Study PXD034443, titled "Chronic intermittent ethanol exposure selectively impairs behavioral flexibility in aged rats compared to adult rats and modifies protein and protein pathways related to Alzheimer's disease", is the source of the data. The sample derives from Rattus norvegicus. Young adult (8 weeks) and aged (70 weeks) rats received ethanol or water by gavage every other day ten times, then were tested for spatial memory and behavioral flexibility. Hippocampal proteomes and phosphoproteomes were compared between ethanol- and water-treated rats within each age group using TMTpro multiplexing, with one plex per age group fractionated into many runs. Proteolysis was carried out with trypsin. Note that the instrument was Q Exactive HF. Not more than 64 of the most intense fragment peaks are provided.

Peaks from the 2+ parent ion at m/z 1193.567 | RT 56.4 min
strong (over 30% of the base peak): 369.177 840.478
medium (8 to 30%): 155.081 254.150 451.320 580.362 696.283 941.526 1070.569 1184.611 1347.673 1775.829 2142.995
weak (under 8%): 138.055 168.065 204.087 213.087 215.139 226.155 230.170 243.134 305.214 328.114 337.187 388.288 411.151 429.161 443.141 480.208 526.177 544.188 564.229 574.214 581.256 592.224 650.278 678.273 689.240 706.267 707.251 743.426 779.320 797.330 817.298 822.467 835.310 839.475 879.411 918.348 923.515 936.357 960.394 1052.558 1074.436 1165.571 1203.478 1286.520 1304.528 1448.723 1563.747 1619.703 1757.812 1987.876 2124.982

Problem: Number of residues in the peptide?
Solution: 18 residues long.

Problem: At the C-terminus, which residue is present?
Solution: Lysine, symbol K.

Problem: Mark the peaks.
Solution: 451.320 is y1+ +K[TMTpro]; 580.362 is y2+ +E; 743.426 is y3+ +Y; 840.478 is y4+ +P; 941.526 is y5+ +T; 1070.569 is y6+ +E; 1184.611 is y7+ +N; 1347.673 is y8+ +Y; 1448.723 is y9+ +T; 1563.747 is y10+ +D; 1775.829 is y12+ +PD; 243.134 is b2+ +IE; 822.467 is y4-H2O+; 923.515 is y5-H2O+; 1052.558 is y6-H2O+; 1757.812 is y12-H2O+; 879.411 is y12-H2O++; 215.139 is a2+; 155.081 is internal PG; 213.087 is internal DP; 254.150 is internal PGV; 328.114 is internal DPD; 369.177 is internal PGVD; 429.161 is internal PDDT; 443.141 is internal DPDD; 581.256 is internal PGVDPD; 592.224 is internal PDDTY; 706.267 is internal PDDTYN; 305.214 is cleaved tag

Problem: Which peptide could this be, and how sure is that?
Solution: IEPGVDPDDTYNETPYEK[TMTpro], 0.99